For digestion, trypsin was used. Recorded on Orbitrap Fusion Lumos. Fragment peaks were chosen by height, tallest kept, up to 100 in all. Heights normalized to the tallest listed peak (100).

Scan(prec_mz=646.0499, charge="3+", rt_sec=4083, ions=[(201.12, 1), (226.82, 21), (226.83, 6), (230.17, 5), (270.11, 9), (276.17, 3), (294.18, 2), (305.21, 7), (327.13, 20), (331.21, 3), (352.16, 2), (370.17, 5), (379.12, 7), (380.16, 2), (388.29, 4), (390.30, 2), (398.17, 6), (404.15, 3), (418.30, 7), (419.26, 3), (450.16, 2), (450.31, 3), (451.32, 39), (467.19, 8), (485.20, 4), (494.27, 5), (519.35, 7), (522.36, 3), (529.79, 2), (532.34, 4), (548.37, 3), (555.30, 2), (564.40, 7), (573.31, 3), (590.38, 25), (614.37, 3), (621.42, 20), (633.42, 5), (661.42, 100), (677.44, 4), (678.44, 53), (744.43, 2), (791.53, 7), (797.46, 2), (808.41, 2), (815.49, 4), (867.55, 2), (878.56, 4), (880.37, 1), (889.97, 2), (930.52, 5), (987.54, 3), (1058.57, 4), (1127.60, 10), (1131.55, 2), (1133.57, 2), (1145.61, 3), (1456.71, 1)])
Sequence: (+304.21)-LTAAPGN(+0.98)GASIGGLK(+304.21)
Estimated probability: 99%
Modified residues: a TMTpro tag on the N-terminus, deamidation on N7 and a TMTpro tag on K15
Precursor error: -0.4 ppm
Backbone bonds with an ion: 13 of 14
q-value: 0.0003
Order not shown by the fragments: P5-G6
Fragment assignments:
internal-SI 201.12
internal-PGN(+0.98) 270.11
whole tag 305.21
internal-PGN(+0.98)G 327.13
y4-NH3++ 331.21
a1 390.30
internal-PGN(+0.98)GA 398.17
b1 418.30
y1 451.32
internal-PGN(+0.98)GAS 485.20
b2 519.35
y2 564.40
b3 590.38
y3 621.42
a4 633.42
b4 661.42
y4 678.44
y5 791.53
b6 815.49
y6 878.56
b7 930.52
b8 987.54
b9 1058.57
b10-H2O 1127.60
b10 1145.61